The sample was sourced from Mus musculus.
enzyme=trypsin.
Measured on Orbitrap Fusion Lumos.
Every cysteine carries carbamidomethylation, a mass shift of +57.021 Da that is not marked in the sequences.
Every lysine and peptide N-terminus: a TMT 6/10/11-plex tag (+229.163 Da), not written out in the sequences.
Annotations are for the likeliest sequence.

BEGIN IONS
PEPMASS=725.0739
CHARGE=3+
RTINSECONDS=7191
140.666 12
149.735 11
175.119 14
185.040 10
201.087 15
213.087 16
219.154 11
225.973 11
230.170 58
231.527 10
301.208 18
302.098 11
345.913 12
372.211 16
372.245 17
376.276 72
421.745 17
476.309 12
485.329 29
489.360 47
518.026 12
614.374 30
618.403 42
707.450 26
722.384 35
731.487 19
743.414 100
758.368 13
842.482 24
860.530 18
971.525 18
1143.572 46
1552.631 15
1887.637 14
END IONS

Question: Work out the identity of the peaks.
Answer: [(376.276, "y1 +K"), (489.360, "y2 +L"), (618.403, "y3 +E"), (731.487, "y4 +L"), (860.530, "y5 +E"), (301.208, "b1 +A"), (372.245, "b2 +A"), (485.329, "b3 +L"), (614.374, "b4 +E"), (743.414, "b5 +E"), (842.482, "b6 +V"), (971.525, "b7 +E"), (1143.572, "b9 +GD"), (201.087, "internal AE"), (302.098, "internal EGD"), (230.170, "cleaved tag")]

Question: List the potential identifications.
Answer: AALEEVEGDVAELELK
Confidence: 99%
Other candidates: none found

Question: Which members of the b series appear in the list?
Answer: b1, b2, b3, b4, b5, b6, b7 and b9.

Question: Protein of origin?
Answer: Arf-GAP with coiled-coil, ANK repeat and PH domain-containing protein 2 (Acap2, Q6ZQK5), residues 19 to 34.